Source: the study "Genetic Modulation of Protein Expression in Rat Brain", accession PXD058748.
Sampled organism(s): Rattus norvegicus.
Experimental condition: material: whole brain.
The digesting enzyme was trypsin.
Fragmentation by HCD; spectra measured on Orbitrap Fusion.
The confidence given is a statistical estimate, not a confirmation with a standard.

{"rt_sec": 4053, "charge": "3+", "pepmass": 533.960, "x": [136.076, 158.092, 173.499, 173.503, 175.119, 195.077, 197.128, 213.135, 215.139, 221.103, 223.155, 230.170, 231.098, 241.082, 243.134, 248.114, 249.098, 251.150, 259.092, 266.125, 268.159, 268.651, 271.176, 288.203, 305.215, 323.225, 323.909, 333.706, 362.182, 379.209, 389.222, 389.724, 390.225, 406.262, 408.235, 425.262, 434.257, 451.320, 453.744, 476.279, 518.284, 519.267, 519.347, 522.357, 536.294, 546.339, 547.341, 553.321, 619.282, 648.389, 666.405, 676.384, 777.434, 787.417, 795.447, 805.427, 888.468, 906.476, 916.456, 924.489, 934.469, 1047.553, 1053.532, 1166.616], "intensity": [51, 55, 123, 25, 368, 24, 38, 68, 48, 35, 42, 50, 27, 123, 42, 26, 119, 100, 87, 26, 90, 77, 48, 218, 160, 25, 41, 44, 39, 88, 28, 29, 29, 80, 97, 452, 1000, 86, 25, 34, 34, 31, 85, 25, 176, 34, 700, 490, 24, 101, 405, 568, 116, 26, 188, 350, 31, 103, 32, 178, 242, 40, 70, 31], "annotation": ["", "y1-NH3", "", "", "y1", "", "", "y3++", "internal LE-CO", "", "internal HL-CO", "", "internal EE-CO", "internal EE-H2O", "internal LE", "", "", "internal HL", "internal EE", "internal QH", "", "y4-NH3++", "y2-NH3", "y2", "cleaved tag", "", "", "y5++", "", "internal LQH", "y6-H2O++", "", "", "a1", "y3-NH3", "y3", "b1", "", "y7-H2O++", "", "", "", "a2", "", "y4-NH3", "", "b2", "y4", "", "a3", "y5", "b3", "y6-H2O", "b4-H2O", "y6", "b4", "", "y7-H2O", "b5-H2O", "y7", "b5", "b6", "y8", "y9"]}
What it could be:
1. [TMTpro]-ELEEELQHLR (secure, 99%)
PTMs: a TMTpro tag on the N-terminus | Formula: C63[13C]7H115N17[15N]2O23 | Monoisotopic mass: 1598.8589 Da | Cleavages seen: 9 of 9 | Protein match: TATA element modulatory factor 1 (Tmf1, A0A0G2JZ48) | Residues: 596-605 | Precursor neutral mass: 1598.858 Da | Stretches of unproven order: none